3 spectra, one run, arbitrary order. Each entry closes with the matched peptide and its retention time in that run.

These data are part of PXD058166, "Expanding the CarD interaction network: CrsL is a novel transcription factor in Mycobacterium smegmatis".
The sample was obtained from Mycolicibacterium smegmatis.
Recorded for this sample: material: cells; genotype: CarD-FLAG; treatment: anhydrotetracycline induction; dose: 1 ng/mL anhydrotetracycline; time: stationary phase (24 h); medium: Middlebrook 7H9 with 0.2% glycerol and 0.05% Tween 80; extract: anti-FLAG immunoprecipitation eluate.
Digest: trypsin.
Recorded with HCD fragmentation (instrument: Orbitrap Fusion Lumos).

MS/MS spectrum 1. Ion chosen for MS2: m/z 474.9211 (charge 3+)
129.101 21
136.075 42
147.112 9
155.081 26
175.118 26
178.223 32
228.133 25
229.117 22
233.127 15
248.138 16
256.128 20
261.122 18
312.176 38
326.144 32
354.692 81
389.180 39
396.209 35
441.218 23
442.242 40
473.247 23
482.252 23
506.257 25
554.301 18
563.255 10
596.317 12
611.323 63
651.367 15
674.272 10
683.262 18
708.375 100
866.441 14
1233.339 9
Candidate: QFAIPGTPGLEHR
How sure: 99%
Labelled peaks: 175.118 y1 +R, 312.176 y2 +H, 441.218 y3 +E, 554.301 y4 +L, 611.323 y5 +G, 708.375 y6 +P, 354.692 y6++, 866.441 y8 +GT, 482.252 y9++ +P, 396.209 y7-H2O++, 473.247 y9-H2O++, 442.242 b4-H2O, 596.317 b6-H2O, 248.138 a2, 155.081 internal-PG, 256.128 internal-PGT
Eluted at 35.2 min

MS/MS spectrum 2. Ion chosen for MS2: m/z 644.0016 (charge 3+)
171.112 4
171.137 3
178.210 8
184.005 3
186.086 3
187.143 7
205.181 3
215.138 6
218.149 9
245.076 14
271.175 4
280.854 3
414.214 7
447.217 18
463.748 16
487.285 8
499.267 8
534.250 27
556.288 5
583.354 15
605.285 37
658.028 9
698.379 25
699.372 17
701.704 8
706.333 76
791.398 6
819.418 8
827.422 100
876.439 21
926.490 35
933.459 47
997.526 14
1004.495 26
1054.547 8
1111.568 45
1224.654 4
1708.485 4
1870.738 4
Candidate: RAELLDEVAGGITASGGDAK
How sure: 99%
Labelled peaks: 218.149 y2 +AK, 447.217 y5 +GGD, 534.250 y6 +S, 605.285 y7 +A, 706.333 y8 +T, 819.418 y9 +I, 876.439 y10 +G, 933.459 y11 +G, 1004.495 y12 +A, 583.354 b5, 698.379 b6 +D, 827.422 b7 +E, 414.214 b7++, 926.490 b8 +V, 463.748 b8++, 997.526 b9 +A, 499.267 b9++, 1054.547 b10 +G, 1111.568 b11 +G, 556.288 b11++, 1224.654 b12 +I, 171.112 internal-VA, 186.086 internal-AGG, 187.143 internal-IT-CO, 215.138 internal-IT, 245.076 internal-DE
Eluted at 41.3 min

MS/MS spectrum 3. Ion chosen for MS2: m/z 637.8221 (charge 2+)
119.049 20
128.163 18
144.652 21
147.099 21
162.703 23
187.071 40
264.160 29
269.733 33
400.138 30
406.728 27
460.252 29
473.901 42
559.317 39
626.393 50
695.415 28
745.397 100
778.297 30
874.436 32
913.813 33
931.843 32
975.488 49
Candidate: DALTEWVDAVR
How sure: 99%
Labelled peaks: 460.252 y4, 559.317 y5 +V, 745.397 y6 +W, 874.436 y7 +E, 975.488 y8 +T, 187.071 b2 +DA
Eluted at 63.7 min